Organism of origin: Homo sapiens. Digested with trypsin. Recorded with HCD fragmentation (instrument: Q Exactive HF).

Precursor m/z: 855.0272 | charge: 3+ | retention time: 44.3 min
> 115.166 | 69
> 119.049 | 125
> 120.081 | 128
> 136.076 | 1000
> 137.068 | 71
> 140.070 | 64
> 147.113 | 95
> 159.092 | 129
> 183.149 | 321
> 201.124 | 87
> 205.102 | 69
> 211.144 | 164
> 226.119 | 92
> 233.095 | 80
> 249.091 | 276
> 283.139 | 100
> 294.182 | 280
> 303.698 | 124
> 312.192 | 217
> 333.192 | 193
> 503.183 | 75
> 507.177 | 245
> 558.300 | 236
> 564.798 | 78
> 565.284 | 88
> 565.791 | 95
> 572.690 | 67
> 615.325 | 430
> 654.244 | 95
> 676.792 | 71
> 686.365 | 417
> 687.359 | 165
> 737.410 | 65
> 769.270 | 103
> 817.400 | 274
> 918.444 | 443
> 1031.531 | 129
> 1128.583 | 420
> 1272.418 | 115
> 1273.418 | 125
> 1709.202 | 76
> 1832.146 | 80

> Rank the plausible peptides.
M(+15.99)TEEFDEDSGDYPLTMAGPQWK
Match confidence: very high
Could also be: none in contention

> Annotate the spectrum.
{"Y immonium": 136.076, "y8": 918.444, "y5": 615.325, "y10": 1128.583, "y6": 686.365, "int. PL-CO": 183.149, "int. PLT-H2O": 294.182, "b2": 249.091, "y7": 817.400, "b4": 507.177, "y4": 558.300, "int. PLT": 312.192, "y2": 333.192, "int. PL": 211.144, "W immonium": 159.092, "y9": 1031.531, "F immonium": 120.081, "b11 isotope": 1273.418, "b11": 1272.418, "b6": 769.270, "int. GPQ": 283.139, "b5": 654.244, "y1": 147.113, "int. PQ": 226.119, "int. TM": 233.095, "y10 2+": 564.798, "int. TM-CO": 205.102}

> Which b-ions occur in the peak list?
b2, b4, b5, b6 and b11.

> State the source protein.
Cohesin subunit SA-2 (STAG2, Q8N3U4), residues 148 to 169.

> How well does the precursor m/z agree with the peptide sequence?
By calculation the m/z is 855.0262, which means an error of +1.2 ppm.

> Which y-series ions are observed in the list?
y1, y2, y4, y5, y6, y7, y8, y9 and y10.